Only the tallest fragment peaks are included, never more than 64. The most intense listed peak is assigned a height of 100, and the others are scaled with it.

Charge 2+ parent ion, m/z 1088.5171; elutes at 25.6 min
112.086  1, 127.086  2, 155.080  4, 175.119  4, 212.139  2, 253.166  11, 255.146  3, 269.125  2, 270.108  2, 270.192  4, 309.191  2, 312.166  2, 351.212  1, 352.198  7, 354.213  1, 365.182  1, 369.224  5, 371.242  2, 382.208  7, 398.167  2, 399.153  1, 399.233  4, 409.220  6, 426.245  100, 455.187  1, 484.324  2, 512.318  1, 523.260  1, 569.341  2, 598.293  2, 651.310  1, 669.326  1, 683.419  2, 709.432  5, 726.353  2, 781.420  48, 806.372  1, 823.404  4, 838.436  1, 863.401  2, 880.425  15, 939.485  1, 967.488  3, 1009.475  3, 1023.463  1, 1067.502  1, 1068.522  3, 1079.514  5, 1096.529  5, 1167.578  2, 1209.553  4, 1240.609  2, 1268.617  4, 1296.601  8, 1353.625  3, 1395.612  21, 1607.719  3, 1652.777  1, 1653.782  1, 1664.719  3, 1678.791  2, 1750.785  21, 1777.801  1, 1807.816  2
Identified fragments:
ion	m/z
immonium R-NH3	112.086
int(GP-CO)	127.086
int(GP)	155.080
y1+	175.119
b2-NH3+	253.166
y2-NH3+	255.146
int(GPD)	270.108
b2+	270.192
y3-H2O+	351.212
y3-NH3+	352.198
y3+	369.224
a3+	371.242
b3-NH3+	382.208
int(PGAGD)	398.167
int(PDGE)	399.153
b3+	399.233
y4-NH3+	409.220
y4+	426.245
int(PGAGDG)	455.187
a4+	484.324
b4+	512.318
y5-H2O+	523.260
b5+	569.341
y6+	598.293
y7+	669.326
y8+	726.353
b7+	781.420
y9-NH3+	806.372
y9+	823.404
b8+	838.436
y10-NH3+	863.401
y10+	880.425
a9+	939.485
b9+	967.488
y11+	1009.475
y21-NH3++	1023.463
parent-H2O++	1079.514
b10+	1096.529
y13+	1209.553
a12+	1268.617
b12+	1296.601
b13+	1353.625
y15+	1395.612
y18+	1664.719
b18+	1750.785
y19+	1777.801
b19+	1807.816
Suggested sequence: LRELGPDGEEAEGPGAGDGPPR
Posterior probability: 99%
Also possible: -
Modified residues: none
Formula: C90H142N28O35
Error: +0.2 ppm
Intensity explained: 91%
Residues the ladder does not order: L1-R2, P6-D7, G17-D18

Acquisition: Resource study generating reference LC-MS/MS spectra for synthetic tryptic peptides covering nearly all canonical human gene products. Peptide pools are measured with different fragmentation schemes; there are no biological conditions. How were the ions fragmented? By HCD. Material: synthetic peptides.